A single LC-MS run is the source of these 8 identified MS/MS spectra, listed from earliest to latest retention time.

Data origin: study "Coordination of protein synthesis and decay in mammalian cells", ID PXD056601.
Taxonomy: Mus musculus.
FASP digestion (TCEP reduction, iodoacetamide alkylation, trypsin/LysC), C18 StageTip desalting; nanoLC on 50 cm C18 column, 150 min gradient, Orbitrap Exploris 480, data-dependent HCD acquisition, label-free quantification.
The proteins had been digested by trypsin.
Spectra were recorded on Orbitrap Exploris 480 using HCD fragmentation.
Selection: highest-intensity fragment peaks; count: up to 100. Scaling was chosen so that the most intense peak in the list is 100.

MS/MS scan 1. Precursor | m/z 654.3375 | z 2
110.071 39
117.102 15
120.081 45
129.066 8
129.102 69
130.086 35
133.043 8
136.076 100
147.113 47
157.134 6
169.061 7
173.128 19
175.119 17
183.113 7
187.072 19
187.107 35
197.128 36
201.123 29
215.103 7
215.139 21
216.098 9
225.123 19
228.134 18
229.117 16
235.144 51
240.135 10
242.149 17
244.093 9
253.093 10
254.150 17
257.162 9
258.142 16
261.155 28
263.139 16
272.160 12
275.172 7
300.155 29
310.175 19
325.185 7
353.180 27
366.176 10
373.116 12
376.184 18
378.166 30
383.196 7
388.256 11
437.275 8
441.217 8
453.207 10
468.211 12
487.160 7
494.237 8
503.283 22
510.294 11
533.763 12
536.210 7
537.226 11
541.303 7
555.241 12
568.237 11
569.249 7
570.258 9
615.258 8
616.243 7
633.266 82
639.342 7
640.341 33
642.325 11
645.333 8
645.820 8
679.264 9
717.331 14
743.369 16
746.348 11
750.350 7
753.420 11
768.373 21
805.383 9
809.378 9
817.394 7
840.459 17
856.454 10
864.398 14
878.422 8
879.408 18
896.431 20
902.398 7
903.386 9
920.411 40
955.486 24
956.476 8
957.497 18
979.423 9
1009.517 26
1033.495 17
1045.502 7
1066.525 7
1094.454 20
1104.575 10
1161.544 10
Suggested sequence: [-17.0265]-QLQDSLHDLQK, high
Modified residues: cyclisation to pyroglutamate on the N-terminus
Chemical formula: C56H90N16O20
What each peak is: {"y_1": 147.113, "y_2": 275.172, "y_3": 388.256, "y_4": 503.283, "y_5": 640.341, "y_6": 753.420, "y_7": 840.459, "y_8": 955.486, "b_2": 225.123, "b_3": 353.180, "b_4": 468.211, "b_5": 555.241, "b_7": 805.383, "b_8": 920.411, "b_9": 1033.495, "b_10": 1161.544, "y_1-H2O": 129.102, "y_1-NH3": 130.086, "y_2-H2O": 257.162, "y_2-NH3": 258.142, "y_9-NH3": 1066.525, "y_9-NH3^2": 533.763, "b_5-H2O": 537.226, "b_8-H2O": 902.398, "b_8-NH3": 903.386, "a_2": 197.128, "a_3": 325.185, "parent-H2O^2": 645.333, "parent-NH3^2": 645.820, "int. LHD": 366.176, "int. DSLH": 453.207, "int. HDLQ": 494.237, "immonium H": 110.071}
Looks chimeric with: DVDDFFEHER, charge 2, m/z 654.78; its peaks: y_1 175.119, b_2 215.103, y_3 441.217, y_5 717.331, y_6 864.398, y_7 979.423, y_8 1094.454

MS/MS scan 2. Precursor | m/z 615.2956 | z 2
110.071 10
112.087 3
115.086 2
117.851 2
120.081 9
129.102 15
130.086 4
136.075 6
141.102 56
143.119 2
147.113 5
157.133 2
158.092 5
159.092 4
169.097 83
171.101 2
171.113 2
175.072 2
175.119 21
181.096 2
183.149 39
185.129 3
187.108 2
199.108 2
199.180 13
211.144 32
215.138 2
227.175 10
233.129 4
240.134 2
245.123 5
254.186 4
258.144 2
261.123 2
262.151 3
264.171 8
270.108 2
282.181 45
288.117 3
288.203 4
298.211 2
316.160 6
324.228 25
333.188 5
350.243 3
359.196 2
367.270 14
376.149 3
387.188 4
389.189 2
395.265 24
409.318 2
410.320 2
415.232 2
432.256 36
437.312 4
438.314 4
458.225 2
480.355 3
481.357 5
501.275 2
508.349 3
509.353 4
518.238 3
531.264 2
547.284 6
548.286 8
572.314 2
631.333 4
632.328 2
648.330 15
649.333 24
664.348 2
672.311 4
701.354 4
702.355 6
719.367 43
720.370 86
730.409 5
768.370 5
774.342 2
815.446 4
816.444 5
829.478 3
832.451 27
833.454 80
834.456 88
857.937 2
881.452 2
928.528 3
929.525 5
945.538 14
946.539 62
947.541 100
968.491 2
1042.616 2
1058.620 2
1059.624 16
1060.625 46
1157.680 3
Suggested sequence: SSSSLSEFVMR, high
Modified residues: none
Chemical formula: C51H84N14O19S
What each peak is: {"y_1": 175.119, "y_6": 768.370, "y_7": 881.452, "y_8": 968.491, "b_2": 175.072, "y_1-NH3": 158.092, "immonium R-NH3": 112.087, "immonium F": 120.081}
Looks chimeric with: APILIATDVASR, charge 2, m/z 613.86; its peaks: b_2 169.097, y_2 262.151, b_3 282.181, y_3 333.188, b_4 395.265, y_4 432.256, b_5 508.349, y_5 547.284, y_6 648.330, y_7 719.367, y_8 832.451, y_9 945.538, y_10 1058.620

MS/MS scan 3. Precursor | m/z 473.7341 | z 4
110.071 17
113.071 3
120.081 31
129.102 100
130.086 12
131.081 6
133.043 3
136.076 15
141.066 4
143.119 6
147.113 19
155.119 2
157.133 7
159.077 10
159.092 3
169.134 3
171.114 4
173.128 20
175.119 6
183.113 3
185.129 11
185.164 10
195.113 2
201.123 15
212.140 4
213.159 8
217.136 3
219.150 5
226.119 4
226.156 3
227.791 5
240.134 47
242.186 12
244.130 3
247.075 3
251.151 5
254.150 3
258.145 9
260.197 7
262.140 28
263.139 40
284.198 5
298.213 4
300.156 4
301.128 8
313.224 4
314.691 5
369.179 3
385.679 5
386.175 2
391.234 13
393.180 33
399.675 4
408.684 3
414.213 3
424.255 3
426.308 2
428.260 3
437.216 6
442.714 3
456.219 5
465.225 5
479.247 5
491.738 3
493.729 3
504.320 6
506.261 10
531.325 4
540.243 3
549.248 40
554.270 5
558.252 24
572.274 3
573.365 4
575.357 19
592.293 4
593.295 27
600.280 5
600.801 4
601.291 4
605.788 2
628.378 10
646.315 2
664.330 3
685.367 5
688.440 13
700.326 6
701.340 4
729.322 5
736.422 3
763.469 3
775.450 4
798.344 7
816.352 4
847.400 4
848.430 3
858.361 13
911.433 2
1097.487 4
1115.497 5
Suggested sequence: EKEEYHLADLASLMDK, very high
Modified residues: none
Chemical formula: C82H130N20O29S
What each peak is: {"y_1": 147.113, "y_2": 262.140, "y_3": 393.180, "y_4": 506.261, "y_5": 593.295, "y_6": 664.330, "b_2": 258.145, "b_6": 816.352, "b_6^2": 408.684, "b_7^2": 465.225, "b_9": 1115.497, "b_9^2": 558.252, "y_1-H2O": 129.102, "y_1-NH3": 130.086, "y_2-H2O": 244.130, "y_6-H2O": 646.315, "b_2-H2O": 240.134, "b_3-H2O": 369.179, "b_6-H2O": 798.344, "b_6-H2O^2": 399.675, "b_7-H2O": 911.433, "b_7-H2O^2": 456.219, "b_8-H2O^2": 491.738, "b_9-H2O": 1097.487, "b_9-H2O^2": 549.248, "b_10-H2O^2": 605.788, "int. LAD": 300.156, "int. HLAD": 437.216, "immonium H": 110.071, "immonium Y": 136.076}
Looks chimeric with: YHISALYVVDLK, charge 3, m/z 474.26; its peaks: y_2 260.197, b_2 301.128, b_3 414.213, b_6 685.367, y_6 736.422, b_7 848.430

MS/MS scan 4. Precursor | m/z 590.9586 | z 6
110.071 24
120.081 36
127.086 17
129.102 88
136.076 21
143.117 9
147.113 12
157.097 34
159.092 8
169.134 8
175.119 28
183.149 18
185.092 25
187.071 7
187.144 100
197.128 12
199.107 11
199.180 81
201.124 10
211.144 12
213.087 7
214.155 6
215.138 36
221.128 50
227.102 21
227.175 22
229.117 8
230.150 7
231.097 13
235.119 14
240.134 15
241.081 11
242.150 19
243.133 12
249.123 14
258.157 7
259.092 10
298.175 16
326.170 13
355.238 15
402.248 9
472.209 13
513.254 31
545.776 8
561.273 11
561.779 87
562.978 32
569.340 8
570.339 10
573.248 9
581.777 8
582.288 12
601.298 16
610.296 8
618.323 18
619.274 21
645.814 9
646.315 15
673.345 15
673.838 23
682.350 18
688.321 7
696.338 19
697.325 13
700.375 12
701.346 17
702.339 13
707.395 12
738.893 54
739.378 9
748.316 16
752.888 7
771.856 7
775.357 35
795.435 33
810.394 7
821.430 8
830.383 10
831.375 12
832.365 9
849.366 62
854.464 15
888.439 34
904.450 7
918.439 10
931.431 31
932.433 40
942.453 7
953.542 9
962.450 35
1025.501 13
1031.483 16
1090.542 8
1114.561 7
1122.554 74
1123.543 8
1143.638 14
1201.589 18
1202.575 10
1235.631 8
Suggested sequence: LITLEEEMTKYKPESDELTAEKITEFC[+57.0215]HR, very high
Modified residues: carbamidomethylation on C27
Chemical formula: C154H246N38O53S2
What each peak is: {"y_1": 175.119, "y_3": 472.209, "y_4": 619.274, "y_5": 748.316, "y_6": 849.366, "y_7": 962.450, "y_8": 1090.542, "y_8^2": 545.776, "y_9^2": 610.296, "y_10^2": 645.814, "y_11^2": 696.338, "y_12^2": 752.888, "y_15^2": 918.439, "y_17^2": 1031.483, "b_2": 227.175, "y_9-H2O": 1201.589, "y_9-H2O^2": 601.298, "b_15-NH3^2": 888.439, "a_2": 199.180, "immonium H": 110.071, "immonium F": 120.081, "immonium Y": 136.076}

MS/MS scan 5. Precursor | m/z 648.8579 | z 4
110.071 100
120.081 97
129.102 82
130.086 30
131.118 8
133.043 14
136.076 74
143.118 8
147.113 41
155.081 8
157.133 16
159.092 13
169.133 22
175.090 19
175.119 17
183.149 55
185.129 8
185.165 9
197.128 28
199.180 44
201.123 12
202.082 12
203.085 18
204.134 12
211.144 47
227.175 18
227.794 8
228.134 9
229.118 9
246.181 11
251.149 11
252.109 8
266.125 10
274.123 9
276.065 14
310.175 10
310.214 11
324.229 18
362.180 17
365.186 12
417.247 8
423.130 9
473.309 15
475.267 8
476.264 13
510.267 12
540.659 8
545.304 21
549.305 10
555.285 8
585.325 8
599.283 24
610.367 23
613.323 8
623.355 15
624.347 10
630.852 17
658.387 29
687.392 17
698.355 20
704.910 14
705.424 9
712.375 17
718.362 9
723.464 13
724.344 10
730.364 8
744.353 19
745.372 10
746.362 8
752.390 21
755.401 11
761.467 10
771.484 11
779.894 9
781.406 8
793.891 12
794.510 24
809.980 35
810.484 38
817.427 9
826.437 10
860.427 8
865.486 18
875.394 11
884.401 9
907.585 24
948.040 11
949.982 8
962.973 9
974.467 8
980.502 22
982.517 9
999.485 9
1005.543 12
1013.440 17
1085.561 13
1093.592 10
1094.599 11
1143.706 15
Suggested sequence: VPLLC[+57.0215]DFEPLHQHVLALHNLVK, very high
Modified residues: carbamidomethylation on C5
Chemical formula: C120H190N32O30S
What each peak is: {"y_1": 147.113, "y_2": 246.181, "y_4": 473.309, "y_5": 610.367, "y_6": 723.464, "y_8": 907.585, "y_10": 1143.706, "y_12^2": 704.910, "y_13^2": 761.467, "y_14^2": 809.980, "y_16^2": 948.040, "y_17^2": 1005.543, "y_18^2": 1085.561, "b_2": 197.128, "b_3": 310.214, "b_6": 698.355, "b_8": 974.467, "b_13^2": 793.891, "y_1-H2O": 129.102, "y_1-NH3": 130.086, "y_15-H2O^2": 865.486, "a_2": 169.133, "int. PLL": 324.229, "int. C[+57.0215]DF": 423.130, "int. PLHQ": 476.264, "int. PLLC[+57.0215]D": 599.283, "int. PLHQH": 613.323, "immonium H": 110.071, "immonium F": 120.081, "immonium C(cam)": 133.043, "y_14^2 13C": 810.484}
Looks chimeric with: TPEQVAEEEYLLQELR, charge 3, m/z 649.67; its peaks: y_1 175.119, y_3 417.247, y_4 545.304, y_5 658.387, b_8 884.401, b_9 1013.440

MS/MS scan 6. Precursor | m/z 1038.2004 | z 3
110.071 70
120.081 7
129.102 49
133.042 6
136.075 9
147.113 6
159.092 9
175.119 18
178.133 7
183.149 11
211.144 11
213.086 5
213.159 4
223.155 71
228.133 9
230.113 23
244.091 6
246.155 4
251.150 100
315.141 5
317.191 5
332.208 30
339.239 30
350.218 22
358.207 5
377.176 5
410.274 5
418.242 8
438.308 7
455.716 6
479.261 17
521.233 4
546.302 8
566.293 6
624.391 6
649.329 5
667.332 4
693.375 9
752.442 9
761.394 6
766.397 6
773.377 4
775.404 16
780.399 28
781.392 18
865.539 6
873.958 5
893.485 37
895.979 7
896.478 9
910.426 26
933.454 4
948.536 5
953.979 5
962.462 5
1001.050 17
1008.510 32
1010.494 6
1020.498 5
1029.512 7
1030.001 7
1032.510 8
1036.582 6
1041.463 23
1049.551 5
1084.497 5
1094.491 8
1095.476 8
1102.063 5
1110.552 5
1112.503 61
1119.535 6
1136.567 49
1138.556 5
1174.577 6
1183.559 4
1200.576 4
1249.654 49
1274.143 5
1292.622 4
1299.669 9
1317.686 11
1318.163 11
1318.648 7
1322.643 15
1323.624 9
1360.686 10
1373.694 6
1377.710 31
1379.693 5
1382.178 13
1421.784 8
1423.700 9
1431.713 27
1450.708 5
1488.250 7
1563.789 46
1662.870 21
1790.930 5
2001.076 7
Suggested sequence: HLVESTNEMAPLKVWQLQDLSFQTAAR, very high
Modified residues: none
Chemical formula: C138H218N38O42S
What each peak is: {"y_1": 175.119, "y_2": 246.155, "y_3": 317.191, "y_4": 418.242, "y_5": 546.302, "y_6": 693.375, "y_7": 780.399, "y_8": 893.485, "y_9": 1008.510, "y_10": 1136.567, "y_11": 1249.654, "y_12": 1377.710, "y_13": 1563.789, "y_14": 1662.870, "y_15": 1790.930, "y_15^2": 895.979, "y_17": 2001.076, "y_17^2": 1001.050, "y_18^2": 1036.582, "y_22^2": 1274.143, "y_23^2": 1317.686, "y_24^2": 1382.178, "y_25^2": 1431.713, "y_26^2": 1488.250, "b_2": 251.150, "b_3": 350.218, "b_4": 479.261, "b_5": 566.293, "b_6": 667.332, "b_7": 781.392, "b_8": 910.426, "b_8^2": 455.716, "b_9": 1041.463, "b_9^2": 521.233, "b_10": 1112.503, "b_12": 1322.643, "b_14^2": 775.404, "b_19^2": 1110.552, "y_10-NH3": 1119.535, "y_12-NH3": 1360.686, "y_24-NH3^2": 1373.694, "b_3-H2O": 332.208, "b_6-H2O": 649.329, "b_10-H2O": 1094.491, "b_10-NH3": 1095.476, "b_14-H2O^2": 766.397, "b_19-NH3^2": 1102.063, "a_2": 223.155, "parent-NH3^3": 1032.510, "int. PL-CO": 183.149, "int. PL": 211.144, "int. LV": 213.159, "int. QT": 230.113, "int. NE": 244.091, "int. PLK": 339.239, "int. APLK": 410.274, "int. PLKV": 438.308, "int. PLKVWQ": 752.442, "immonium H": 110.071, "immonium F": 120.081, "immonium W": 159.092, "y_15^2 13C": 896.478}

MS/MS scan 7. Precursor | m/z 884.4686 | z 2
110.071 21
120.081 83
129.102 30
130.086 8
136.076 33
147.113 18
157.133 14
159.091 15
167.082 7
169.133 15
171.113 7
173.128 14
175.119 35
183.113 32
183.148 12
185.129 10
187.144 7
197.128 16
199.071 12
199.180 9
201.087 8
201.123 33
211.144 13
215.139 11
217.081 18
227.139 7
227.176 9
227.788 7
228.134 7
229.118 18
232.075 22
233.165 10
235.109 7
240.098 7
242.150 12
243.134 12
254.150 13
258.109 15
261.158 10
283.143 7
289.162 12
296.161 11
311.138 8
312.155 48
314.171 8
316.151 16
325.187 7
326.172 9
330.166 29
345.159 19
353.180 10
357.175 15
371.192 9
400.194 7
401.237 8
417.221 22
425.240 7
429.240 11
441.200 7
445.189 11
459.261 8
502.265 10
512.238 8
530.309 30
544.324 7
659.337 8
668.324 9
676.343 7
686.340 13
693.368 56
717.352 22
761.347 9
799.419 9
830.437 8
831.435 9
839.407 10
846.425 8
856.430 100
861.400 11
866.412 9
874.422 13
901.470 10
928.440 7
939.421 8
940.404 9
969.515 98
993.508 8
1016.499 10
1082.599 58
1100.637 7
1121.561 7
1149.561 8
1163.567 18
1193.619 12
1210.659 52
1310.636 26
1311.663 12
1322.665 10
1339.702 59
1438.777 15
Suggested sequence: LSEVEQLLYYLQNR, very high
Modified residues: none
Chemical formula: C80H126N20O25
What each peak is: {"y_1": 175.119, "y_2": 289.162, "y_3": 417.221, "y_4": 530.309, "y_5": 693.368, "y_6": 856.430, "y_7": 969.515, "y_8": 1082.599, "y_9": 1210.659, "y_10": 1339.702, "y_11": 1438.777, "b_2": 201.123, "b_3": 330.166, "b_6": 686.340, "b_7": 799.419, "y_3-NH3": 400.194, "y_5-NH3": 676.343, "y_6-NH3": 839.407, "y_10-NH3": 1322.665, "b_2-H2O": 183.113, "b_3-H2O": 312.155, "b_6-H2O": 668.324, "a_2": 173.128, "int. SE-H2O": 199.071, "int. LL-CO": 199.180, "int. SE": 217.081, "int. LL": 227.176, "int. EV": 229.118, "int. EQ-H2O": 240.098, "int. QL": 242.150, "int. EQ": 258.109, "int. SEV": 316.151, "int. EQL-H2O": 353.180, "int. VEQ": 357.175, "int. EQL": 371.192, "immonium Y": 136.076}
Looks chimeric with: AC[+57.0215]LIFFDEIDAIGGAR, charge 2, m/z 884.44; its peaks: b_2 232.075, b_3 345.159, y_6 544.324, y_9 901.470, y_10 1016.499, y_11 1163.567, y_12 1310.636

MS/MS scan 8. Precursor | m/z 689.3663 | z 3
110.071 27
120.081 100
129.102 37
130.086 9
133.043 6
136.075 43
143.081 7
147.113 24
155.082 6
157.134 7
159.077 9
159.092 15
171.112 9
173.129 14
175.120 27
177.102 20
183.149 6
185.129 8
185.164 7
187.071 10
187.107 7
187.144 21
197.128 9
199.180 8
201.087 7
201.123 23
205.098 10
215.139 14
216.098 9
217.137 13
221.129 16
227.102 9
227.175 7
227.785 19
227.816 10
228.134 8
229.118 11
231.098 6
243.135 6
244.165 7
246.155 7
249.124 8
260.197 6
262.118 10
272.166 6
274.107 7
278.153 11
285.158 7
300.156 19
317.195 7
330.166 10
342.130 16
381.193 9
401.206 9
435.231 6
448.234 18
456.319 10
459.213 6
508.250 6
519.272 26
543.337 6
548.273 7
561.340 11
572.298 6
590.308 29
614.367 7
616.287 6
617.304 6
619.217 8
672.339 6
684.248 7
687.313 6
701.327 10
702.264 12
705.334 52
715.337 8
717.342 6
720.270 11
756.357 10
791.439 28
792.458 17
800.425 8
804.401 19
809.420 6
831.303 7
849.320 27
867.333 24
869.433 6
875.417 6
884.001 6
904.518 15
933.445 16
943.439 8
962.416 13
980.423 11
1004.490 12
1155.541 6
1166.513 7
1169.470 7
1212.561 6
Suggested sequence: ITDIEEVSQFLTEGIIMK, high
Modified residues: none
Chemical formula: C92H152N20O31S
What each peak is: {"y_1": 147.113, "y_2": 278.153, "y_5": 561.340, "y_7": 791.439, "y_8": 904.518, "b_2": 215.139, "b_3": 330.166, "b_5": 572.298, "b_6": 701.327, "y_1-H2O": 129.102, "y_1-NH3": 130.086, "b_2-H2O": 197.128, "b_8-H2O": 869.433, "a_2": 187.144, "int. EGI": 300.156, "int. LTEG": 401.206, "immonium F": 120.081}